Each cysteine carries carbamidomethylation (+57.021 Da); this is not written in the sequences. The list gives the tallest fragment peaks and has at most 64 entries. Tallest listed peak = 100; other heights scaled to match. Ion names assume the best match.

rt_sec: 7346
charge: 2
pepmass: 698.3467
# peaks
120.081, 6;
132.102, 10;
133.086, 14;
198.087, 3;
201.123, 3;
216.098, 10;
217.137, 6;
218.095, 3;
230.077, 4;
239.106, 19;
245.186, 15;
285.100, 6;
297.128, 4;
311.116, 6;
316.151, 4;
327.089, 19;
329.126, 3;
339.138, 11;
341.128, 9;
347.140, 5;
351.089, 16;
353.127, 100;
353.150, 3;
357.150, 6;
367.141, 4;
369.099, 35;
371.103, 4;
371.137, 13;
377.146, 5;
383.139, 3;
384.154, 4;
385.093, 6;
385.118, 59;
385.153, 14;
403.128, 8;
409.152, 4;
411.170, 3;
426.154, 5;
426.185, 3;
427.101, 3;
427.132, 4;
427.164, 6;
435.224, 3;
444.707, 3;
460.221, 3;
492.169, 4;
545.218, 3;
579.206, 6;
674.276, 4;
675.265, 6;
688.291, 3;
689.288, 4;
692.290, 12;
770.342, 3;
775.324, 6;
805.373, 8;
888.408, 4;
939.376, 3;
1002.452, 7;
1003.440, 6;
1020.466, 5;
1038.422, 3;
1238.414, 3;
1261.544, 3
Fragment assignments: 120.08 [F immonium] | 132.10 [y1] | 201.12 [b2] | 245.19 [y2] | 316.15 [b3] | 674.28 [b6-H2O] | 675.27 [b6-NH3] | 692.29 [b6] | 805.37 [b7] | 888.41 [b8-H2O] | 1002.45 [b9-H2O] | 1003.44 [b9-NH3] | 1020.47 [b9]
Interpretation: LSDFNDITNMLL - 0.99
PTMs: none
Elemental formula: C61H98N14O21S
Error: +2.6 ppm
Intensity explained: 16%
Observed mass: 1394.679 Da
Termini: one end was not made by the enzyme

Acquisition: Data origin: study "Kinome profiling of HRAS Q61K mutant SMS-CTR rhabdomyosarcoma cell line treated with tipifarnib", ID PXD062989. The sample comes from Homo sapiens. Digestion was done with trypsin. Recorded with HCD fragmentation (instrument: Q Exactive HF).